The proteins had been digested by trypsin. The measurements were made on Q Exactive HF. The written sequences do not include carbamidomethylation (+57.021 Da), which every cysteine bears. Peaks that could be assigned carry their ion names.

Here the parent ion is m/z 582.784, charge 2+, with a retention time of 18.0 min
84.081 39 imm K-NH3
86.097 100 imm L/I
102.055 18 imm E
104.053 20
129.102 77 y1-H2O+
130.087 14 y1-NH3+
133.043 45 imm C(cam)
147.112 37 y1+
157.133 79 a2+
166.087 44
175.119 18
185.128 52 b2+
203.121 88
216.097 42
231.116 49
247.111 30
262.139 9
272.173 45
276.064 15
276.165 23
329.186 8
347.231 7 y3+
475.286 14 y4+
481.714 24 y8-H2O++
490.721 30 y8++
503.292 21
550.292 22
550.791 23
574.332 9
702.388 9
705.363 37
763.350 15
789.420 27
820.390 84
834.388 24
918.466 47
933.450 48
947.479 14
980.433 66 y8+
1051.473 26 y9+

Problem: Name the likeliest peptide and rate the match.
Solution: LACDTEQTVK, probability 99%
Another precursor seems to contribute: VM(+15.99)ESQASLQR/2 at m/z 582.79, with y1+ 175.119, b2+ 247.111, y4+ 503.292, y5+ 574.332, y6+ 702.388, y7+ 789.420, y8+ 918.466